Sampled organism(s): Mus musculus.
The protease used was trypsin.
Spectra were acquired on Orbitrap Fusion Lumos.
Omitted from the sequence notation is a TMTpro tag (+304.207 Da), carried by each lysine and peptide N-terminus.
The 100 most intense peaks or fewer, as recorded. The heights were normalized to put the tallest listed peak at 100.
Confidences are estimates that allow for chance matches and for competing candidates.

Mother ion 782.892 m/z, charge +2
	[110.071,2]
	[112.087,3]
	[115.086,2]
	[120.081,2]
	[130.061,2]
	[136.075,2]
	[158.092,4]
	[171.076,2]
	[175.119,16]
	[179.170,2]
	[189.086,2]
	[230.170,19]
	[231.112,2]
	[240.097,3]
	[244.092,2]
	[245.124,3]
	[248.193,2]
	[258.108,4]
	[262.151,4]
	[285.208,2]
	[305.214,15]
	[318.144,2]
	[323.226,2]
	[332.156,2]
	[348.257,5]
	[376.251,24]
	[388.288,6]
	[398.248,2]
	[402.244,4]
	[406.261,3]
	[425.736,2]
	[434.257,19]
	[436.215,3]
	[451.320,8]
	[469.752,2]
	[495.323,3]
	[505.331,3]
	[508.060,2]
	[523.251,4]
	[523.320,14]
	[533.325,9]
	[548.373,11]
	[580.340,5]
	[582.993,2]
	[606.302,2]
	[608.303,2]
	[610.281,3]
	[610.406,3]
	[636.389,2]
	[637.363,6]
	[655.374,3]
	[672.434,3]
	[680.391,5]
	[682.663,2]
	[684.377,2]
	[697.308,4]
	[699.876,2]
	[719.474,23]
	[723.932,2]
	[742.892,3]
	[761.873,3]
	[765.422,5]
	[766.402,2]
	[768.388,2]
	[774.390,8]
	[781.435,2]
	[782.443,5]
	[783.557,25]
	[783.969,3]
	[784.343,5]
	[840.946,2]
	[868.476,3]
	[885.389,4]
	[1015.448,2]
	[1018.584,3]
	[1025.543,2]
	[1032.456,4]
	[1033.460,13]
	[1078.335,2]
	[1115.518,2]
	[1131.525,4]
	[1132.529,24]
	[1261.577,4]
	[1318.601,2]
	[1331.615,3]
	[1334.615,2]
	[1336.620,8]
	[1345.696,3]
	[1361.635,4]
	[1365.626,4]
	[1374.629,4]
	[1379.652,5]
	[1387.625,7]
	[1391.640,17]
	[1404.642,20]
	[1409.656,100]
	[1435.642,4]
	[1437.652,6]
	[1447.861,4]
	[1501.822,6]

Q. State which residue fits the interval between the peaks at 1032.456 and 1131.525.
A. Delta = 99.069; match: valine (V) (residue mass 99.068).

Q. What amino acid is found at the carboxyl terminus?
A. Arginine (R)

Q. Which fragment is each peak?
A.
175.119 → y1
262.151 → y2
436.215 → y4
523.251 → y5
610.281 → y6
697.308 → y7
885.389 → y9
1032.456 → y10
1131.525 → y11
434.257 → b1
533.325 → b2
680.391 → b3
868.476 → b5
158.092 → y1-NH3
245.124 → y2-NH3
332.156 → y3-NH3
406.261 → a1
505.331 → a2
112.087 → R-NH3 immonium
120.081 → F immonium
305.214 → cleaved tag

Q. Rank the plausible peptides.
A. EVFTSSSSSSSR (99%)

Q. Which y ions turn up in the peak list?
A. y1, y2, y4, y5, y6, y7, y9, y10 and y11.

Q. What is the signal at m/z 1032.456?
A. Ion: y10. m/z: 1032.456. Corresponds to the last 10 residues (FTSSSSSSSR), charge 1+.

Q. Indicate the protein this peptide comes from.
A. Keratin, type I cytoskeletal 16 (KRT16, P08779, Homo sapiens), residues 442 to 453.

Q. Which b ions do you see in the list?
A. b1, b2, b3 and b5.